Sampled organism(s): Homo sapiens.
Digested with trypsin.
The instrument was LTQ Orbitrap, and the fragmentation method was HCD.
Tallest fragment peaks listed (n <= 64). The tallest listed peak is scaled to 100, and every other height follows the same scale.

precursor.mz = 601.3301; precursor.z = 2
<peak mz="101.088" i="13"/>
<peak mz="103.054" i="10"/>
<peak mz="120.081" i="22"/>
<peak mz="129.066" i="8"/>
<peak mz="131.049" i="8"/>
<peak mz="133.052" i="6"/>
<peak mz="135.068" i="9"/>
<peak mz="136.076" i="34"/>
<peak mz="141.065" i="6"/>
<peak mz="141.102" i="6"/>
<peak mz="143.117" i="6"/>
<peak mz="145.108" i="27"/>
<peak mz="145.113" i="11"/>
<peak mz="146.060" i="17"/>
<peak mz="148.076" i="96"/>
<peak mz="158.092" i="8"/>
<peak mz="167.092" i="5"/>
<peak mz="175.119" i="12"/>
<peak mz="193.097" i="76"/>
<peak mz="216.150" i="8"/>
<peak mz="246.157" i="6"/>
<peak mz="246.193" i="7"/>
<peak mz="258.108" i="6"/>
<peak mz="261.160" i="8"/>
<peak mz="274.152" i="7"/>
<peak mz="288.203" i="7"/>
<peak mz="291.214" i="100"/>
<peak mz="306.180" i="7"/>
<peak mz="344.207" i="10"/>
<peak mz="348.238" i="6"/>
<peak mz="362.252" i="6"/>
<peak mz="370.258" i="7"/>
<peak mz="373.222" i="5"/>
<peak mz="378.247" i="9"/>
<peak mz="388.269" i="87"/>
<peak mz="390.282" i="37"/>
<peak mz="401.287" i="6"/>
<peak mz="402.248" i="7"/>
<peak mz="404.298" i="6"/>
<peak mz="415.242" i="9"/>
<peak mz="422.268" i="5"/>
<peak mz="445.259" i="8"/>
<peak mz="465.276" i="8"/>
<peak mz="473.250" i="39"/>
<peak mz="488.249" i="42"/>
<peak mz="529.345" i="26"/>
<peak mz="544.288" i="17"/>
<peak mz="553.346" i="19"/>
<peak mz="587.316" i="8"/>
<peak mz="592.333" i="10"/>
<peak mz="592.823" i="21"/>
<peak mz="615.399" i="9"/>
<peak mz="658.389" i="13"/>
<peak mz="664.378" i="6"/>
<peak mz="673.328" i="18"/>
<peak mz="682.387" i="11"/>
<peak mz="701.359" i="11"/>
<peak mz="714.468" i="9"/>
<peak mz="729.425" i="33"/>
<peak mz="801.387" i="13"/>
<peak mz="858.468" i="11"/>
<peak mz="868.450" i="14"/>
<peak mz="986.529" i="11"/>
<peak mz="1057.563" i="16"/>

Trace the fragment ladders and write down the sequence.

Neutral mass 1200.646 Da (precursor m/z 601.3301, 2+).

With water plus a proton (19.018) as the starting point, the y ladder from the C-terminus reads:
y1 175.119: +156.101 = R
y2 288.203: +113.084 = L/I
y3 401.287: +113.084 = L/I
y4 529.345: +128.058 = Q
y5 658.389: +129.044 = E
y6 729.425: +71.036 = A
y7 858.468: +129.043 = E
y8 986.529: +128.061 = Q
The last y ion falls 215.12 short of MH+, which corresponds to A with the terminal +144.10

b-ion ladder, read starting at the N-terminus, from a single proton (1.007):
b2 344.207: +343.200 = perhaps A + Q, after taking off the terminal +144.10 (order unknown)
b3 473.250: +129.043 = E
b4 544.288: +71.038 = A
b5 673.328: +129.040 = E
b6 801.387: +128.059 = Q
The gap from the last b ion to the whole peptide (MH+, less water) is 382.26, which corresponds to residues not identified by this step

The matching peptide is [iTRAQ4plex]-AQEAEQLLR; 1200.658 Da is its calculated mass. Note that the steps do not separate L from I.

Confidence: 90%
Fragment matches: 473.250 b3, 729.425 y6, 145.108 whole tag, 529.345 y4, 592.823 parent-17^2, 673.328 b5, 544.288 b4, 801.387 b6, 658.389 y5, 175.119 y1, 858.468 y7, 986.529 y8, 344.207 b2, 592.333 parent-18^2, 158.092 y1-17, 288.203 y2, 401.287 y3